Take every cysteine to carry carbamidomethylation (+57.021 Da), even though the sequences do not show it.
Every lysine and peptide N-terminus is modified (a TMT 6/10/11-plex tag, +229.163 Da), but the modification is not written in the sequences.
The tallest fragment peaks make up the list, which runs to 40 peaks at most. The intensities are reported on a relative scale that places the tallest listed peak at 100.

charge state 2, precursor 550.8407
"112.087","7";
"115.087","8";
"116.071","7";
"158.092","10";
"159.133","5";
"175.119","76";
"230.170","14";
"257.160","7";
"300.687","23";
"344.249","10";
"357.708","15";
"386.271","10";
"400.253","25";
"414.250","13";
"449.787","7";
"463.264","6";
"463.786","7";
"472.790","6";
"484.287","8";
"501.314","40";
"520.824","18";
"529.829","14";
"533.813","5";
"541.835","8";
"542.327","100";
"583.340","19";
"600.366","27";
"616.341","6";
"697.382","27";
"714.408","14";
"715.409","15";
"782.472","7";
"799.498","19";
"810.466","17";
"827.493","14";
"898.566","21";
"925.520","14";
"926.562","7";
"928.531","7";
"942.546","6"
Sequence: RVDNLVR
Assignment confidence: almost certain, 99%
PTMs: only the fixed ones; Calculated monoisotopic mass: 1099.6665 Da; Error: +0.3 ppm; Explained intensity: 75%; Backbone bonds with an ion: 6 of 6; Precursor neutral mass: 1099.667 Da
Peaks accounted for:
| m/z | ion |
|---|---|
| 112.087 | imm R-NH3 |
| 158.092 | y1-NH3 |
| 175.119 | y1 |
| 230.170 | tag ion |
| 257.160 | y2-NH3 |
| 357.708 | b4++ |
| 386.271 | b1 |
| 414.250 | b5++ |
| 463.786 | b6++ |
| 484.287 | y4-NH3 |
| 501.314 | y4 |
| 541.835 | prec-H2O++ |
| 542.327 | prec-NH3++ |
| 583.340 | b3-NH3 |
| 600.366 | b3 |
| 616.341 | y5 |
| 697.382 | b4-NH3 |
| 714.408 | b4 |
| 715.409 | y6 |
| 799.498 | a5 |
| 810.466 | b5-NH3 |
| 827.493 | b5 |
| 898.566 | a6 |
| 926.562 | b6 |

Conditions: Organism of origin: Drosophila melanogaster. Recorded for this sample: material: embryos; time: 18-24 h after egg laying; extract: anti-HA immunoprecipitation; mixed conditions: BRWD3-HA IP and Oregon-R control IP, 3 replicates each. The protein sample was treated with trypsin for digestion. Spectra were acquired by HCD fragmentation; the instrument was Orbitrap Fusion.